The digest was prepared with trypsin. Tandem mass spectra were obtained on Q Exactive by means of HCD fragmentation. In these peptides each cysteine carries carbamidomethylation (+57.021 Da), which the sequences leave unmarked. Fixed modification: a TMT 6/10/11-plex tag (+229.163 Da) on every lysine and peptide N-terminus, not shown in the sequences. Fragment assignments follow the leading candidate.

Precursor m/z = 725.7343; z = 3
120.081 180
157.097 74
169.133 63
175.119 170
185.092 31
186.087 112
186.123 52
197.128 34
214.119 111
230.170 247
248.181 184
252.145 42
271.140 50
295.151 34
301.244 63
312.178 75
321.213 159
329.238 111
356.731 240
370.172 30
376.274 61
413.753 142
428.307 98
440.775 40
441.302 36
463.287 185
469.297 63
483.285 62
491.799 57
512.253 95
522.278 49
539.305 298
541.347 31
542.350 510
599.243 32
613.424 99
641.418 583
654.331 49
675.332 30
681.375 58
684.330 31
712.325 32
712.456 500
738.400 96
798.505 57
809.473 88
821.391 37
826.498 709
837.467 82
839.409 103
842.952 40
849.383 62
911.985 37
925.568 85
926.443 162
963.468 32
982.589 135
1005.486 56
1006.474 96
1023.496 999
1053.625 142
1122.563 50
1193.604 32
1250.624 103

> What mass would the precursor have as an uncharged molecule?
The value is 2174.181 Da, the product of (m/z − 1.00728) and 3.

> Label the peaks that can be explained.
1023.50: y9 | 826.50: b6 | 641.42: b4 | 542.35: b3 | 712.46: b5 | 539.31: y4 | 230.17: intact tag | 175.12: y1 | 926.44: y8 | 1053.63: b9 | 982.59: b8 | 186.09: internal AN | 329.24: b1 | 214.12: internal VN | 839.41: y7 | 1250.62: y12 | 613.42: a4 | 428.31: b2 | 1006.47: y9-NH3 | 512.25: y9++ | 809.47: b6-NH3 | 925.57: b7 | 312.18: y2 | 157.10: internal VG | 301.24: a1 | 169.13: internal VP-CO | 798.51: a6 | 1005.49: y9-H2O | 186.12: internal VN-CO | 271.14: internal NVG | 1122.56: y10 | 654.33: y5 | 522.28: y4-NH3 | 295.15: y2-NH3 | 197.13: internal VP | 599.24: internal PSGQDN | 1193.60: y11 | 185.09: internal PS | 370.17: internal PSGQ

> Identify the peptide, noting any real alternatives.
- VVNVANVGAVPSGQDNIHR (confidence 99%)